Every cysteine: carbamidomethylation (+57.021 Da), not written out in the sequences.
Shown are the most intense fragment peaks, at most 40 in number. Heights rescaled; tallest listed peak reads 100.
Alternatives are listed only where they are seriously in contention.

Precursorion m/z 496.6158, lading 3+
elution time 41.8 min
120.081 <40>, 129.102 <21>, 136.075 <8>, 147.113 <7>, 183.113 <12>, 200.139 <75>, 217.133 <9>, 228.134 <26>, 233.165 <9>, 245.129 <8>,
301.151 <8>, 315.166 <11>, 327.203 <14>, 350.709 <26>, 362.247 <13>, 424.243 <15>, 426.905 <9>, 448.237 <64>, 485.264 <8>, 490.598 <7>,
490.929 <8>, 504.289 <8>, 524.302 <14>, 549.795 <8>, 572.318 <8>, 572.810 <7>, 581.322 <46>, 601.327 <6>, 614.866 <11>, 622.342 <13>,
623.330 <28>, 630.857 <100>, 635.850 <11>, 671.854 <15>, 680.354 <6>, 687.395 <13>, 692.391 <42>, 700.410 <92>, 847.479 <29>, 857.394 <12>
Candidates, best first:
1) NLVNSLFPVNRSK | confident
Molecular formula: C66H110N20O19
Labelled peaks: 147.113 y1 | 504.289 y4 | 700.410 y6 | 350.709 y6++ | 847.479 y7 | 424.243 y7++ | 524.302 y9++ | 581.322 y10++ | 630.857 y11++ | 687.395 y12++ | 228.134 b2 | 327.203 b3 | 129.102 y1-H2O | 572.318 y10-H2O++ | 572.810 y10-NH3++ | 622.342 y11-NH3++ | 200.139 a2 | 217.133 FP-CO internal | 245.129 FP internal | 301.151 VNS internal | 315.166 NSL internal | 120.081 Imm-F

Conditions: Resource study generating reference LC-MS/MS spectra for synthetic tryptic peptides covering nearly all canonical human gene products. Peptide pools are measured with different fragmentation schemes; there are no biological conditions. Experimental condition: run type: standard. Fragmented by HCD. Sample: chemically synthesised peptides.